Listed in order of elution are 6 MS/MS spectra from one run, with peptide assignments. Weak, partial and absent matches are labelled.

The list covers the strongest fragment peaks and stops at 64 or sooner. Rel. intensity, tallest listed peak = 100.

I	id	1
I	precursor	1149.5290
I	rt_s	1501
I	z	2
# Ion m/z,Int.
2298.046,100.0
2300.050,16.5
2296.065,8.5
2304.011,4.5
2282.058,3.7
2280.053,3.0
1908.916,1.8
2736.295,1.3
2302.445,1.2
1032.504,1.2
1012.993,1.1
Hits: unassigned

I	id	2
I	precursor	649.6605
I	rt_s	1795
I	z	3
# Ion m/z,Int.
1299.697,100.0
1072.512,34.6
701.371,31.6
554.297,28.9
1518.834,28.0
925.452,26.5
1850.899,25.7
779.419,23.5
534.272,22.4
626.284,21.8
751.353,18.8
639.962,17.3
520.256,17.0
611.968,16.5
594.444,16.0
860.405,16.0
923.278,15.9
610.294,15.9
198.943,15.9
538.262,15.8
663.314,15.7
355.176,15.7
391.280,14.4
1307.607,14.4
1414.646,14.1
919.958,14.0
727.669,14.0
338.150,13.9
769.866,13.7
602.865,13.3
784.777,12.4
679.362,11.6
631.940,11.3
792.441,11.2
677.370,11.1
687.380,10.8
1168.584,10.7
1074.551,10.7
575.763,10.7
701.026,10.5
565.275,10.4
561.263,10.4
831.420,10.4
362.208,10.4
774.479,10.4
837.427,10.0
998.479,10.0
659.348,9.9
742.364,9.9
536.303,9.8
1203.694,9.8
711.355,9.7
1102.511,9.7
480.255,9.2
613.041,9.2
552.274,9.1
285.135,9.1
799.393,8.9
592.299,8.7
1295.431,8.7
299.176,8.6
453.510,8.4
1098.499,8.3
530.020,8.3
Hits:
* VQEAHLTED[-18.0106]QIFYFPK (prob. 20%)
* VQEAHLTE[-18.0106]DQIFYFPK (prob. 15%)
Same sequence; the site is what is uncertain.
Annotation (first sequence):
701.371  y5
554.297  y4
779.419  b7
520.256  y8^2
769.866  b13-18^2
1168.584  y9
565.275  b5

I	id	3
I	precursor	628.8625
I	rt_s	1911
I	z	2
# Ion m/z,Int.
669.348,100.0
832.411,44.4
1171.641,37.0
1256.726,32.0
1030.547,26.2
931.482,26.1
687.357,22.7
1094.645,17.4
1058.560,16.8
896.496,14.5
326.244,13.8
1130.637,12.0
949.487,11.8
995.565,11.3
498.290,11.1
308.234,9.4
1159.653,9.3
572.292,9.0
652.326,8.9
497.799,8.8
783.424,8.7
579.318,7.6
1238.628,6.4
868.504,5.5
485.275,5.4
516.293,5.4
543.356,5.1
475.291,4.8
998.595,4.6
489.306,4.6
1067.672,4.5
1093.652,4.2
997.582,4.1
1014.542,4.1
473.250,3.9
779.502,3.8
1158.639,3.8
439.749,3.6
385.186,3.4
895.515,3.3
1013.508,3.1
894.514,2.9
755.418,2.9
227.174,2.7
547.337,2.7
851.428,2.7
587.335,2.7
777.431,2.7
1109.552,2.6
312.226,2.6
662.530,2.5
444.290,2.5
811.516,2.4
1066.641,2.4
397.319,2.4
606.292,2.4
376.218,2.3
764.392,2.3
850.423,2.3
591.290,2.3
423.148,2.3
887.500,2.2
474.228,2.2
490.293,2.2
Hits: unknown

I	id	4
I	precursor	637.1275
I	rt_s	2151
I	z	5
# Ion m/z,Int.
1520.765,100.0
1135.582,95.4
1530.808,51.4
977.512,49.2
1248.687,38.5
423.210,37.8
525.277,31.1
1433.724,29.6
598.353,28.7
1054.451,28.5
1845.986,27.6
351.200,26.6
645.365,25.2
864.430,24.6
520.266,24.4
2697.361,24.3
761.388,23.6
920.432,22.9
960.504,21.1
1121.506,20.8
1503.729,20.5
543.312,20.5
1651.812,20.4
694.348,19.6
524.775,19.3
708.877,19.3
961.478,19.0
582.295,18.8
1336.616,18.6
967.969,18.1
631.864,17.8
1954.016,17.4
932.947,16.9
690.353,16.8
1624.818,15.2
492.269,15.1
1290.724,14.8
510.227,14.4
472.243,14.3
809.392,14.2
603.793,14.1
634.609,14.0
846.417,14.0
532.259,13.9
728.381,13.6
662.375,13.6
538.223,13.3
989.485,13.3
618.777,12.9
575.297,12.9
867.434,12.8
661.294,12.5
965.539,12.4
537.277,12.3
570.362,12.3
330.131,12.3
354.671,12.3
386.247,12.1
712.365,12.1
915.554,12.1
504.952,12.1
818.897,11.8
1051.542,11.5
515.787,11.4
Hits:
* KVADALTNAVAHVDDMPNALSALSDLH[+57.0215]AHK (prob. 15%)
* KVADALTNAVAHVDDMPNALSALSDLHAH[+57.0215]K (prob. 15%)
Same sequence; the site is what is uncertain.
Annotation (first sequence):
1520.765  b15
1135.582  y10
1530.808  y14
977.512  y8
1248.687  y11
1433.724  y13
598.353  b6
864.430  y7
2697.361  y25
960.504  y8-17
1503.729  b15-17
1651.812  b16
524.775  y9^2
708.877  y13-17^2
1290.724  b13
510.227  SDLH[+57.0215] internal
846.417  y7-18
532.259  y4-17
662.375  y5
965.539  b10-18
570.362  a6
330.131  VDD internal

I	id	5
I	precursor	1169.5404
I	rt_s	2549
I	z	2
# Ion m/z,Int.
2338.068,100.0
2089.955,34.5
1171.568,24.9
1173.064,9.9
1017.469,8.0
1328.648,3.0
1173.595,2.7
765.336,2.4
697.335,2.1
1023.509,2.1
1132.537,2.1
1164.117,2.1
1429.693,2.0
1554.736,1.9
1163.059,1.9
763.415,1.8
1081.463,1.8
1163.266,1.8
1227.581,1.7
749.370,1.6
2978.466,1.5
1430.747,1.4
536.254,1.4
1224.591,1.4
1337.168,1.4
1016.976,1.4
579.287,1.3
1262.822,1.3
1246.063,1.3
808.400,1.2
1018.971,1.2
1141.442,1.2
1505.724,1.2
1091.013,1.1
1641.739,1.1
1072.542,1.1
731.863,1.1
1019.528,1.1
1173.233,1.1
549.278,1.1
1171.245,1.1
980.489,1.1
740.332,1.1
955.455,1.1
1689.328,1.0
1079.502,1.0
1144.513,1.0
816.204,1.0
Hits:
* TFPGFFSPM[+15.9949]LGEFVSE[+57.0215]TESR (prob. 20%)
* TFPGFFSPM[+15.9949]LGEFVSETE[+57.0215]SR (prob. 20%)
Same sequence; the site is what is uncertain.
Annotation (first sequence):
2338.068  p
2089.955  y18
765.336  y6
697.335  b6
1554.736  y13
1641.739  y14

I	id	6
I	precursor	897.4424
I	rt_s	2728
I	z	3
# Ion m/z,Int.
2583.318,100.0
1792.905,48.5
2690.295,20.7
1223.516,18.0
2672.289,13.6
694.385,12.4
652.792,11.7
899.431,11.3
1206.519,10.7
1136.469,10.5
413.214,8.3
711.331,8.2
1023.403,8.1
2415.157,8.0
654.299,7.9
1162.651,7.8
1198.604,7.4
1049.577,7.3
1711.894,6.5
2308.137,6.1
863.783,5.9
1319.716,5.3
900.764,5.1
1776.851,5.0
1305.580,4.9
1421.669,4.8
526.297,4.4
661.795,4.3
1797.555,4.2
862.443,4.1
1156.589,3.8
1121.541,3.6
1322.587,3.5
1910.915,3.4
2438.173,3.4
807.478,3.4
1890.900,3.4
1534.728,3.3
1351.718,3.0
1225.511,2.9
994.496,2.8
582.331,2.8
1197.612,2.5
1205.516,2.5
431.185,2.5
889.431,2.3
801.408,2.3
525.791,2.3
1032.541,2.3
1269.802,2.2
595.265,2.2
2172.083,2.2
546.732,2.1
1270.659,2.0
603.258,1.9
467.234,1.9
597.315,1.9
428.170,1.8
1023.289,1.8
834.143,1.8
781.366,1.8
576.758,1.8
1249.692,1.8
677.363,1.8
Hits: no confident match

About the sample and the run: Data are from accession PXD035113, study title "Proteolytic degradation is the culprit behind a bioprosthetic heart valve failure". The biological source of the sample is Homo sapiens. Peptides were generated by digestion with trypsin. The mass spectrometer was maXis.